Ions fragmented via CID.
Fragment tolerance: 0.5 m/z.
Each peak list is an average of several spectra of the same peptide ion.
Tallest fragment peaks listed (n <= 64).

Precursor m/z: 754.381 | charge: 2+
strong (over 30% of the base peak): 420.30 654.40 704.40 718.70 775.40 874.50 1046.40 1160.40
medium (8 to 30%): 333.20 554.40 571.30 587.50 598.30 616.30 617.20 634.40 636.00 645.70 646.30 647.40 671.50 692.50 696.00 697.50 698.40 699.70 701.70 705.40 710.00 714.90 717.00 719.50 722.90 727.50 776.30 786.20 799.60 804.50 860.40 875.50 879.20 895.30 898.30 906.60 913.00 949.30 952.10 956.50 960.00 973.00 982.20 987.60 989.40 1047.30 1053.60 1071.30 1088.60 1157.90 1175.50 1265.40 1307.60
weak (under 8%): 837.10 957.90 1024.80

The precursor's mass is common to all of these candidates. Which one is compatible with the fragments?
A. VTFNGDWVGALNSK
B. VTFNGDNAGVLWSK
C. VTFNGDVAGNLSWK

Pick C, VTFNGDVAGNLSWK. Number of matched b and y ions: 9 for A, 10 for B and 15 for C.

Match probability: 0.99
Ion assignments:
333.20	y2+
420.30	y3+
647.40	y5+
704.40	y6+
775.40	y7+
874.50	y8+
989.40	y9+
1046.40	y10+
1160.40	y11+
1307.60	y12+
654.40	y12++
634.40	b6+
804.50	b8+
1088.60	b11+
1175.50	b12+
616.30	b6-H2O+
705.40	y6+ isotope
776.30	y7+ isotope
875.50	y8+ isotope
1047.30	y10+ isotope